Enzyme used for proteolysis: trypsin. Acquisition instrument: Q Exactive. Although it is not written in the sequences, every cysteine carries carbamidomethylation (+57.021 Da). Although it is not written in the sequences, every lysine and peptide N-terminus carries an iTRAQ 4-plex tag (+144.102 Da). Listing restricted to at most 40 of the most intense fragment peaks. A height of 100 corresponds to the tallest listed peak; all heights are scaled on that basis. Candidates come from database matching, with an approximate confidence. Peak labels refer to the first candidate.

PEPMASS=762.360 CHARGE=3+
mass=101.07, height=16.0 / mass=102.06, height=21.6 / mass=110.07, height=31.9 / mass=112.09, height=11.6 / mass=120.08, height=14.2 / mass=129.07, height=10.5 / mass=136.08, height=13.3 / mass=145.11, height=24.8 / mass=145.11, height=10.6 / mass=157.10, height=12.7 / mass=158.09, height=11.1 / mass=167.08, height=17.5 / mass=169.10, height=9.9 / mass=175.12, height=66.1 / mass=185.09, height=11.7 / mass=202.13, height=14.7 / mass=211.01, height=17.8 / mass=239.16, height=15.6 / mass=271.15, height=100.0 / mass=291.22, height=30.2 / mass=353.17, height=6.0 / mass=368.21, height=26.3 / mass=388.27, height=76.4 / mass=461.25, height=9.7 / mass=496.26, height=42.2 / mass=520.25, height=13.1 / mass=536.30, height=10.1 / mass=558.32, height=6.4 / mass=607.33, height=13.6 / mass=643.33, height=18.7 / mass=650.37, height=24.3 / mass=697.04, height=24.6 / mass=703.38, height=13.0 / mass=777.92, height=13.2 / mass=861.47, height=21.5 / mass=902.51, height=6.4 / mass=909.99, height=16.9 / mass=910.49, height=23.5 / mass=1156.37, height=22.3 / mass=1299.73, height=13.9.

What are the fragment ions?
175.12 y1+; 496.26 y4+; 643.33 y5+; 558.32 y8++; 1299.73 y10+; 650.37 y10++; 202.13 b1+; 158.09 y1-NH3+; 861.47 y16-H3PO4++; 909.99 y17-H3PO4++; 271.15 b2-H3PO4+; 368.21 b3-H3PO4+; 536.30 b5-H3PO4+; 607.33 b6-H3PO4+; 101.07 int AG-CO; 129.07 int AG; 157.10 int PS-CO; 167.08 int PS-H2O; 169.10 int PA; 185.09 int PS; 110.07 H immonium; 112.09 R-NH3 immonium; 120.08 F immonium; 145.11 whole tag; 910.49 y17-H3PO4++ iso1

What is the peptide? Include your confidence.
GS[+79.9663]PPAAGGS[+79.9663]PSSLKFPSHR
Probability: 0.99

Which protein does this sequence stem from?
Krueppel-like factor 3 (Klf3, Q60980), residues 70 to 88.

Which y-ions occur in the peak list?
y1, y4, y5, y8 and y10.

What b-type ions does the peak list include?
b1.